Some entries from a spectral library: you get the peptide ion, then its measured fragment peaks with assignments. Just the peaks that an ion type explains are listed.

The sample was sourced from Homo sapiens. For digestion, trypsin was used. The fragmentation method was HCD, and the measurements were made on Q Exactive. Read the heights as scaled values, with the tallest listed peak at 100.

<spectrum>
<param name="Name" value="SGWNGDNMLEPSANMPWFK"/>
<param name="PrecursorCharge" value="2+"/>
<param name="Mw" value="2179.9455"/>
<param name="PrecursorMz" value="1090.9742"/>
<mz_values>147.111 159.090 294.178 331.137 445.177 485.173 577.308 708.343 714.240 822.381 844.294 845.285 862.301 958.361 980.457 1060.477 1077.508 1082.448 1087.406 1104.422 1188.530 1189.527 1206.551 1319.632</mz_values>
<intensity_values>3 11 7 6 6 5 41 6 11 7 3 10 7 6 3 3 100 5 10 9 6 7 33 22</intensity_values>
<label>"y1" "imm(W)" "y2" "b3" "b4" "b5-17" "y4" "y5" "b7-17" "y6" "b8-18" "b8-17" "b8" "b9-17" "y8" "y9-17" "y9" "prec-17^2" "b10-17" "b10" "y10-18" "y10-17" "y10" "y11"</label>
</spectrum>
Confidence in the match: 99%

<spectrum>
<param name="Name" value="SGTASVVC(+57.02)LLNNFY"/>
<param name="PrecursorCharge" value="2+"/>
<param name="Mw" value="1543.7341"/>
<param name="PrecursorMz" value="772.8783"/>
<mz_values>120.082 136.076 182.082 228.099 229.094 234.125 246.109 262.119 299.136 317.147 329.151 376.163 386.167 485.238 489.250 503.246 540.213 557.233 584.303 602.317 653.293 762.353 857.418 875.440 970.503 1199.568 1216.613</mz_values>
<intensity_values>100 18 20 10 26 12 18 11 15 7 21 13 10 29 13 7 5 5 13 11 5 7 7 6 11 5 5</intensity_values>
<label>"imm(F)" "imm(Y)" "y1" "b3-18" "NN internal" "NF-28 internal" "b3" "NF internal" "b4-18" "b4" "y2" "NNF internal" "b5-18" "b6-18" "LNNF internal" "b6" "y4-17" "y4" "b7-18" "b7" "y5-17" "b8" "b9-18" "b9" "b10-18" "b12-17" "b12"</label>
</spectrum>
Confidence in the match: 99%

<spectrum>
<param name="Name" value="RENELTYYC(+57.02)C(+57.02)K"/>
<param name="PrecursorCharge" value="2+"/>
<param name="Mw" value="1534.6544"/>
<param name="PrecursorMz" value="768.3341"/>
<mz_values>129.102 133.043 136.075 147.112 307.143 467.172 630.231 743.366 759.819 906.429 1069.498 1229.521</mz_values>
<intensity_values>56 41 48 47 100 80 57 57 70 80 93 76</intensity_values>
<label>"y1-18" "imm(C(cam))" "imm(Y)" "y1" "y2" "y3" "y4" "b6" "prec-17^2" "b7" "b8" "b9"</label>
</spectrum>
Confidence in the match: 99%

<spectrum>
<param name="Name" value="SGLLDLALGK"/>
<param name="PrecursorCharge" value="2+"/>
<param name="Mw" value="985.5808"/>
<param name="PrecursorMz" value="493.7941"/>
<mz_values>117.065 129.101 143.116 145.060 147.111 171.112 186.121 199.179 204.132 227.173 229.116 230.148 258.142 300.151 317.215 342.198 343.232 365.225 371.223 388.251 413.233 421.769 468.243 484.783 486.251 501.336 599.338 616.361 729.442 842.524 899.546</mz_values>
<intensity_values>5 3 5 13 6 1 2 12 22 6 2 4 53 9 16 6 2 2 3 14 9 2 2 2 2 22 2 80 100 8 5</intensity_values>
<label>"a2" "y1-18" "GL-28 internal" "b2" "y1" "GL internal" "y2-18" "LL-28 internal" "y2" "LL internal" "LD internal" "a3" "b3" "DLA internal" "y3" "LLD internal" "a4" "y7^2" "b4" "y4" "LDLA internal" "y8^2" "b5-18" "prec-18^2" "b5" "y5" "b6" "y6" "y7" "y8" "y9"</label>
</spectrum>
Confidence in the match: 99%